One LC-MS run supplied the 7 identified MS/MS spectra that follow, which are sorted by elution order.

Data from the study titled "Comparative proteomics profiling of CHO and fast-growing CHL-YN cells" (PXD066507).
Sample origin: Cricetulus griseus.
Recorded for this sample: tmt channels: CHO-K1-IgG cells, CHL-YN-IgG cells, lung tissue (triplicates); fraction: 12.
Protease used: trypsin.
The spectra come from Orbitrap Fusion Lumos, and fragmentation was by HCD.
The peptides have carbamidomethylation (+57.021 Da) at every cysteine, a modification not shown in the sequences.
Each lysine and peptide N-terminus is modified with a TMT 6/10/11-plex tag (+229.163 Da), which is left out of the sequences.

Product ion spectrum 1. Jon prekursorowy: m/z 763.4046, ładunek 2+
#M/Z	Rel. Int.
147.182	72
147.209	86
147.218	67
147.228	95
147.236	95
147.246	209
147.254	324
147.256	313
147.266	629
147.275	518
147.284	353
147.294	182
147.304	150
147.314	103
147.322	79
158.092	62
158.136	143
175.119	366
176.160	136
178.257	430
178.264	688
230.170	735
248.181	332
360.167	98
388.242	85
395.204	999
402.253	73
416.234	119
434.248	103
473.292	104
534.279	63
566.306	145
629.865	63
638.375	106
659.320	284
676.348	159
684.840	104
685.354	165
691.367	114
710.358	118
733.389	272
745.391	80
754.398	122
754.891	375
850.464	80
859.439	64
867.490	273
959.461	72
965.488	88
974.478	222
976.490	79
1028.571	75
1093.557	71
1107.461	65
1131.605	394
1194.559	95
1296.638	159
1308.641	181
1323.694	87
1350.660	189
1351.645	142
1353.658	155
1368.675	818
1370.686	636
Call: GEQDKDGYR [good]
Calculated mass: 1524.7938 Da; Share of listed intensity explained: 32%; Order not fixed by the main ion series: G1-E2, Q3-D4, K5-D6, G7-Y8
Fragment annotation:
mz,ion
175.119,y1
395.204,y3
867.490,y5
434.248,y5 2+
416.234,b2
659.320,b4
1131.605,b6
566.306,b6 2+
676.348,b8 2+
158.092,y1-NH3
850.464,y5-NH3
965.488,y6-NH3
1093.557,y7-NH3
388.242,a2
754.398,precursor-H2O 2+
754.891,precursor-NH3 2+
230.170,whole tag

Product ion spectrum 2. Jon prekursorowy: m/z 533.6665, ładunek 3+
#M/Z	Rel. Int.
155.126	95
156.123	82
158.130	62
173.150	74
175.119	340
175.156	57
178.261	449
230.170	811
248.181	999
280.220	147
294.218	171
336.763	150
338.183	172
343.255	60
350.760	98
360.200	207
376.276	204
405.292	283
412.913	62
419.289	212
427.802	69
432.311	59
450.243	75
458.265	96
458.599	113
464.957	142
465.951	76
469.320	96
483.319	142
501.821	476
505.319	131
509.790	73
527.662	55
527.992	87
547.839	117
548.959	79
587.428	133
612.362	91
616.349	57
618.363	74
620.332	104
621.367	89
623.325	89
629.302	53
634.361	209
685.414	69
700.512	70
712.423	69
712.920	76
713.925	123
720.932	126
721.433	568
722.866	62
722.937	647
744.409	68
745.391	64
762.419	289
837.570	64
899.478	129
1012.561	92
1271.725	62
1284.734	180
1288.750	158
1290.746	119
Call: KLHQEEK [firm]
Calculated mass: 1597.9760 Da; Share of listed intensity explained: 32%; Order not fixed by the main ion series: none
Fragment annotation:
mz,ion
376.276,y1
505.319,y2
634.361,y3
762.419,y4
899.478,y5
450.243,y5 2+
1012.561,y6
587.428,b1
294.218,b1 2+
700.512,b2
350.760,b2 2+
837.570,b3
419.289,b3 2+
483.319,b4 2+
547.839,b5 2+
612.362,b6 2+
616.349,y3-H2O
744.409,y4-H2O
745.391,y4-NH3
527.662,precursor-H2O 3+
527.992,precursor-NH3 3+
230.170,whole tag

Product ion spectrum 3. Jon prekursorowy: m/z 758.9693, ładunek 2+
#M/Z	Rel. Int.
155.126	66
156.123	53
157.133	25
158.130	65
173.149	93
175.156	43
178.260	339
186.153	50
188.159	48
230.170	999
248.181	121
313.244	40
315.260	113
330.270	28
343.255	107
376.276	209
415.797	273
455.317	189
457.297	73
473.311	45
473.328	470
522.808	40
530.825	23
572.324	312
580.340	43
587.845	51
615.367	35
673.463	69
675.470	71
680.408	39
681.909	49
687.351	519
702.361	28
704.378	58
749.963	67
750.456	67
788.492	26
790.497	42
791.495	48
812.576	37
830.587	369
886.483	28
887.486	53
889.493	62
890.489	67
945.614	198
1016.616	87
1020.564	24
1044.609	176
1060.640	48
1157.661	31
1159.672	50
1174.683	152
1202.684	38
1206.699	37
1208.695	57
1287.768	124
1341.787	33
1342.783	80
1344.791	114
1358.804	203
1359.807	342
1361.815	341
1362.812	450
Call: LNDDKPK [firm]
Calculated mass: 1515.9229 Da; Share of listed intensity explained: 54%; From protein: peptidylprolyl isomerase (Fkbp3, A0A8C2MYU6); Protein's organism: Cricetulus griseus; Order not fixed by the main ion series: none
Fragment annotation:
mz,ion
376.276,y1
473.328,y2
830.587,y3
945.614,y4
473.311,y4 2+
1060.640,y5
530.825,y5 2+
1174.683,y6
587.845,y6 2+
343.255,b1
457.297,b2
572.324,b3
687.351,b4
1044.609,b5
522.808,b5 2+
455.317,y2-H2O
812.576,y3-H2O
1157.661,y6-NH3
315.260,a1
1016.616,a5
749.963,precursor-H2O 2+
750.456,precursor-NH3 2+
702.361,int NDDK
230.170,whole tag

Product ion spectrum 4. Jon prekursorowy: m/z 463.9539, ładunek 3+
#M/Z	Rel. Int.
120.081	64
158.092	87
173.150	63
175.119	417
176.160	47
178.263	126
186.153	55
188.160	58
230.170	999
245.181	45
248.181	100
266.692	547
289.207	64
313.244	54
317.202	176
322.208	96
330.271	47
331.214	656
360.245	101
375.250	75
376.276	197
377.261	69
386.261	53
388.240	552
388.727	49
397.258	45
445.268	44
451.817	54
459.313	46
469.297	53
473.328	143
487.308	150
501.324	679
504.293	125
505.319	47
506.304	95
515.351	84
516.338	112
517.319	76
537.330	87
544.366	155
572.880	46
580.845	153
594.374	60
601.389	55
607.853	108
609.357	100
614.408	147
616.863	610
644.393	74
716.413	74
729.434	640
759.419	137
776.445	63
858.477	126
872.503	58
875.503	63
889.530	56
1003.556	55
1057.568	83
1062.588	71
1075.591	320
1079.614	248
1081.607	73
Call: SALLDEKR [firm]
Calculated mass: 1388.8393 Da; Share of listed intensity explained: 62%; From protein: Myosin-10 (Myh10, A0A8C2MF92); Protein's organism: Cricetulus griseus; Order not fixed by the main ion series: none
Fragment annotation:
mz,ion
175.119,y1
266.692,y2 2+
331.214,y3 2+
776.445,y4
388.727,y4 2+
889.530,y5
445.268,y5 2+
537.330,y7 2+
317.202,b1
388.240,b2
501.324,b3
614.408,b4
729.434,b5
858.477,b6
158.092,y1-NH3
515.351,y2-NH3
644.393,y3-NH3
322.208,y3-H2O 2+
759.419,y4-NH3
872.503,y5-NH3
289.207,a1
360.245,a2
473.328,a3
459.313,int EK-CO
469.297,int EK-H2O
487.308,int EK
230.170,whole tag

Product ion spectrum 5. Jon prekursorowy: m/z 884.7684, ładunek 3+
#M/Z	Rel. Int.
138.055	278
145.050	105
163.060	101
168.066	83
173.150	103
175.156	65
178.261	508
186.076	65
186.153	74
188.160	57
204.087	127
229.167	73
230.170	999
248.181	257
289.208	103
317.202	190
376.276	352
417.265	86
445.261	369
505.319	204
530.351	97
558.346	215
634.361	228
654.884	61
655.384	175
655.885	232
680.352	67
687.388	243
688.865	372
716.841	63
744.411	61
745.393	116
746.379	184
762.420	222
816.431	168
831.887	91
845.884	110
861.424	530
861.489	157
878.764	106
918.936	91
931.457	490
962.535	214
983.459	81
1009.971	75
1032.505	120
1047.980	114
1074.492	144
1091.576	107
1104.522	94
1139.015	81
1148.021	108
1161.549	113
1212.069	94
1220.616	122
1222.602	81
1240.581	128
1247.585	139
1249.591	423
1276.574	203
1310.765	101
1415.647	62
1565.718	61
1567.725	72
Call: SQIEEDTEDREETVQEEK [firm]
Calculated mass: 2651.2816 Da; Share of listed intensity explained: 67%; Order not fixed by the main ion series: none
Fragment annotation:
mz,ion
376.276,y1
505.319,y2
634.361,y3
762.420,y4
861.489,y5
962.535,y6
1091.576,y7
1220.616,y8
688.865,y9 2+
746.379,y10 2+
861.424,y12 2+
918.936,y13 2+
983.459,y14 2+
1047.980,y15 2+
1104.522,y16 2+
317.202,b1
445.261,b2
558.346,b3
687.388,b4
816.431,b5
931.457,b6
1032.505,b7
1161.549,b8
1276.574,b9
716.841,b10 2+
845.884,b12 2+
1009.971,b15 2+
1074.492,b16 2+
1139.015,b17 2+
744.411,y4-H2O
745.393,y4-NH3
680.352,y9-NH3 2+
1415.647,b10-NH3
289.208,a1
417.265,a2
530.351,a3
878.764,precursor-H2O 3+
230.170,whole tag

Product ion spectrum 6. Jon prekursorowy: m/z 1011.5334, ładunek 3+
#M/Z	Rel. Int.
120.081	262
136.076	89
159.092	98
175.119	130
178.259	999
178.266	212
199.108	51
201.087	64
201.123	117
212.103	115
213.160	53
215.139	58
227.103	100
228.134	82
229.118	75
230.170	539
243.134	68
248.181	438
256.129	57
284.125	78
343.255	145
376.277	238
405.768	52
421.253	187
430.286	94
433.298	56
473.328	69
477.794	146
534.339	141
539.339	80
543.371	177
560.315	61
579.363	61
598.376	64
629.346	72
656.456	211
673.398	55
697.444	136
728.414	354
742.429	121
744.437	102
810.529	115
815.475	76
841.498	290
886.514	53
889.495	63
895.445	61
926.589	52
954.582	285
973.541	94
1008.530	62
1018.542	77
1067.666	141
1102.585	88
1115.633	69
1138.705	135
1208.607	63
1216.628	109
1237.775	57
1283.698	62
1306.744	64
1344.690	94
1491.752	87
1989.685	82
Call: IPGTVLSQEEVEAELAELAMSFLGNR [good]
Calculated mass: 3031.5739 Da; Share of listed intensity explained: 19%; Order not fixed by the main ion series: P2-T4, S7-E10, V11-L15, A16-E17, A19-N25
Fragment annotation:
mz,ion
175.119,y1
895.445,y8
1008.530,y9
1208.607,y11
343.255,b1
598.376,b4
697.444,b5
810.529,b6
1283.698,b10
120.081,imm. F
230.170,whole tag

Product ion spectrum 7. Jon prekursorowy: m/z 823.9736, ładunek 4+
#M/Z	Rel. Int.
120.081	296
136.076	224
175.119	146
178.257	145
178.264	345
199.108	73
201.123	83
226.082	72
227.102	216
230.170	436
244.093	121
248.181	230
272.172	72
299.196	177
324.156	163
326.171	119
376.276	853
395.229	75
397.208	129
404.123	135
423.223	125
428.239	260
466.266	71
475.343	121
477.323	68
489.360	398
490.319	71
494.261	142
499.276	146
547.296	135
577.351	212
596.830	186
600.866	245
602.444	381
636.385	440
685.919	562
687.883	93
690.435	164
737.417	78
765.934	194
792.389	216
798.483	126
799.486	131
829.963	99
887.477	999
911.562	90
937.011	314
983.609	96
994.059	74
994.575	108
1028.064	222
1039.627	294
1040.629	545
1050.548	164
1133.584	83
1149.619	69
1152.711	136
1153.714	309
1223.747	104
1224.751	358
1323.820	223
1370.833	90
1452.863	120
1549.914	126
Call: IEKELEAVCQDVLSLLDNYLIK [firm]
Calculated mass: 3291.8609 Da; Share of listed intensity explained: 43%; Order not fixed by the main ion series: I1-E6, L13-L16, D17-Y19
Fragment annotation:
mz,ion
376.276,y1
489.360,y2
602.444,y3
994.575,y6
600.866,b6 2+
636.385,b7 2+
1370.833,b8
685.919,b8 2+
765.934,b9 2+
829.963,b10 2+
887.477,b11 2+
937.011,b12 2+
1028.064,b14-H2O 2+
404.123,int CQD
136.076,imm. Y
230.170,whole tag